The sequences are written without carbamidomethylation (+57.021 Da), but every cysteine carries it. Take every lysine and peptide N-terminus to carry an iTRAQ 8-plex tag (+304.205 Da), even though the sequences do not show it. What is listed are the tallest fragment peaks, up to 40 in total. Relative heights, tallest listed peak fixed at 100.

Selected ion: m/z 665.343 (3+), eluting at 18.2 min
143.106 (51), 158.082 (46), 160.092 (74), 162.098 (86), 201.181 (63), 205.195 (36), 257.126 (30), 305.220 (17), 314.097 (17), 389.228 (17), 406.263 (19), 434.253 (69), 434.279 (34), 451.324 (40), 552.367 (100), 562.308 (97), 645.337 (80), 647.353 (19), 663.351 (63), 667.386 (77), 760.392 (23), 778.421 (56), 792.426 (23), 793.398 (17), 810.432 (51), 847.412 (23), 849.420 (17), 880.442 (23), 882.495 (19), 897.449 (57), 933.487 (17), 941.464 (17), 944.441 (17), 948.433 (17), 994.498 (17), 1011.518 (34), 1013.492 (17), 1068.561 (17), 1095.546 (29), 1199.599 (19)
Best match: EQTFSGGTSQDTK [0.99]
Mods: only the fixed ones
Molecular formula: C70[13C]14H136N22[15N]2O31
Calculated monoisotopic mass: 1993.0214 Da
Matched intensity: 53%
Bonds covered: 11 of 12
Protein: Thyroid hormone receptor associated protein 3 (THRAP3, A0ABI7YUA9)
Location: 203-215
Taxon: Felis catus
Observed mass: 1993.007 Da
Peak assignments: 389.228 y4-H2O++, 406.263 a1, 434.253 b1, 451.324 y1, 552.367 y2, 562.308 b2, 663.351 b3, 667.386 y3, 778.421 y4-NH3, 792.426 b4-H2O, 793.398 b4-NH3, 810.432 b4, 880.442 b5-NH3, 882.495 y5, 897.449 b5, 994.498 b7-NH3, 1011.518 b7, 1095.546 b8-NH3, 1199.599 b9

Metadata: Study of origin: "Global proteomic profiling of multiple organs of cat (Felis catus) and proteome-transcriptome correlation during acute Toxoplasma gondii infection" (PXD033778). The biological source of the sample is Felis catus. Conditions of this sample: time: 7 days post-infection. Digestion protease: trypsin. Instrument: TripleTOF 5600.